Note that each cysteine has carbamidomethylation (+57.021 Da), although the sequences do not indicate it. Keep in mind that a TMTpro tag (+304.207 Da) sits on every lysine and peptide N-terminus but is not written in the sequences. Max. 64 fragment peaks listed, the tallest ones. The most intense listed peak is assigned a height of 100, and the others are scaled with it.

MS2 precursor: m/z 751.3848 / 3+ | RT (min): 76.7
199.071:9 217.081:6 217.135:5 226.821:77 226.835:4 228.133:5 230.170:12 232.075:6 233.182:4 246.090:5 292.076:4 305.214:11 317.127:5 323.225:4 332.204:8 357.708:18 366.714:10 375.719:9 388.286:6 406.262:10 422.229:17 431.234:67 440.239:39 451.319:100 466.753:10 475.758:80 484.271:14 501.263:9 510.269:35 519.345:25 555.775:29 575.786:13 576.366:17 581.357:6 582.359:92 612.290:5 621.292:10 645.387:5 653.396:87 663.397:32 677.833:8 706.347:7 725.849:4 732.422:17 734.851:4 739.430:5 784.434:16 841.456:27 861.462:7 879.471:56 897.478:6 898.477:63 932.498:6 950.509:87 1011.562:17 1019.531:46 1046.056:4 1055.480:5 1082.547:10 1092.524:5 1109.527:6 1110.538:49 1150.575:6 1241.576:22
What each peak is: [(451.319, "y1 +K"), (582.359, "y2 +M"), (653.396, "y3 +A"), (784.434, "y4 +M"), (841.456, "y5 +G"), (898.477, "y6 +G"), (1011.562, "y7 +L"), (406.262, "b1 +T"), (519.345, "b2 +I"), (576.366, "b3 +G"), (663.397, "b4 +S"), (879.471, "b6 +SE"), (950.509, "b7 +A"), (1110.538, "b8 +C"), (1241.576, "b9 +M"), (645.387, "b4-H2O"), (732.422, "b5-H2O"), (861.462, "b6-H2O"), (932.498, "b7-H2O"), (1092.524, "b8-H2O"), (1082.547, "a8"), (199.071, "SE-H2O internal"), (217.081, "SE internal"), (228.133, "LGG internal"), (232.075, "AC internal"), (246.090, "GGM internal"), (292.076, "CM internal"), (317.127, "GGMA internal"), (305.214, "cleaved tag")]
Potential peptides:
1) TIGSSEACMLGGMAMK | near certain, 99%
Calculated mass: 2251.1330 Da
Precursor mass error: -0.2 ppm
Explained intensity: 58%
Cleavages seen: 14 of 15
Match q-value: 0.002
Measured neutral mass: 2251.133 Da
Peptide ends: one end was not made by the enzyme
Order taken from the database: S5-E6

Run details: The protease here was trypsin. Measurements were performed with Orbitrap Fusion Lumos as the instrument.